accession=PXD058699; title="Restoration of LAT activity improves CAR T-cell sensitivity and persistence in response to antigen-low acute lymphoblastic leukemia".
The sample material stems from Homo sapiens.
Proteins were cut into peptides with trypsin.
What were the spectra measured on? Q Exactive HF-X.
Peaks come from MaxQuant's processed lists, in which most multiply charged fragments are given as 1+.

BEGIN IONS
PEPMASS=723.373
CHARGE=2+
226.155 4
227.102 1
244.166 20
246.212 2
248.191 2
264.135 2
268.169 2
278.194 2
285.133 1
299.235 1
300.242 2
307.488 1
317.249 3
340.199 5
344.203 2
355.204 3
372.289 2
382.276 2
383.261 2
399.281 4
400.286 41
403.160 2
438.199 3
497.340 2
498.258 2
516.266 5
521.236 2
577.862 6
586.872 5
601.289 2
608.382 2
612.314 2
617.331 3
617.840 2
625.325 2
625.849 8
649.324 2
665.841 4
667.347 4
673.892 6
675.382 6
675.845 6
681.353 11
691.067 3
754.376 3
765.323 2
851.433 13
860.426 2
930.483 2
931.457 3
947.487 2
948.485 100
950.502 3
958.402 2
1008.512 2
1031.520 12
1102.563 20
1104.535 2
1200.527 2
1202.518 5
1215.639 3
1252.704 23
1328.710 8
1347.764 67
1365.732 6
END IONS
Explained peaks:
268.169 y2 +SR[Label:13C(6)]
355.204 y3 +S
612.314 y5 +QE
754.376 y7 +AA
851.433 y8 +P
948.485 y9 +P
1200.527 y11 +AT[Phospho]
246.212 b2 +K[Label:2H(4)]L
317.249 b3 +A
498.258 b4 +T[Phospho]
930.483 y9-H2O
931.457 y9-NH3
1031.520 y10-H3PO4
516.266 y10-H3PO4++
1102.563 y11-H3PO4
1215.639 y12-H3PO4
299.235 b3-H2O
400.286 b4-H3PO4
497.340 b5-H3PO4
Proposed peptide: K[Label:2H(4)]LAT[Phospho]PPAAQESSR[Label:13C(6)]
How sure: 0.99
PTMs: a SILAC label on K1, phosphorylation on T4 and a heavy SILAC label on R13 | Formula: C51[13C]6H95[2H]4N18O23P | Monoisotopic mass: 1444.7320 Da | Explained intensity: 46% | Bonds covered: 8 of 12 | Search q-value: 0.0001 | Measured neutral mass: 1444.731 Da